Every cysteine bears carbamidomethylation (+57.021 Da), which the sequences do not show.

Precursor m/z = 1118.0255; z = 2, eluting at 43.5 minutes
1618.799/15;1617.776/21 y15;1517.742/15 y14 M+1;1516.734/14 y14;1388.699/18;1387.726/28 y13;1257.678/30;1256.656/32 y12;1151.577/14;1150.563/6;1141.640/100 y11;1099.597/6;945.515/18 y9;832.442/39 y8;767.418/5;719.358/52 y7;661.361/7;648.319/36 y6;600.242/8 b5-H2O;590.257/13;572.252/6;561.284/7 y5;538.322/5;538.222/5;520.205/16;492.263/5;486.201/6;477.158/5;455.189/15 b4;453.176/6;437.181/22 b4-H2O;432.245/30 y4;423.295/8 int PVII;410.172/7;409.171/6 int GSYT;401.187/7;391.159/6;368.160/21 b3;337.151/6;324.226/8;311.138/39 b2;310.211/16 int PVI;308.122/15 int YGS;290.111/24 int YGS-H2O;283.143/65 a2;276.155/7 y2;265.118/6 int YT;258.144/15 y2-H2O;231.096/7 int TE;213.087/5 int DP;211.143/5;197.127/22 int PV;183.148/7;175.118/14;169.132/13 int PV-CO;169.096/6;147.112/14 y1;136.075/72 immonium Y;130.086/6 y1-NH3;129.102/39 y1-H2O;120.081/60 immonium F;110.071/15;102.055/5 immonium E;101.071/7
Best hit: FYGSYTEMDPVIIASEGVEK
Estimated probability: 0.99
PTMs: none | Chemical formula: C101H151N21O34S | Theoretical neutral mass: 2234.0453 Da | Precursor mass error: -4.0 ppm | Bonds covered: 16 of 19 | Residues whose order the peaks leave open: F1-Y2, P10-V11, G17-V18

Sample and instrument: Organism: Homo sapiens. Sample details: run type: fraction series; strain: HCCLM3; material: cells; health: hepatocellular carcinoma; method: Q Exactive, data-dependent LC-MS/MS. The fragmentation method was HCD.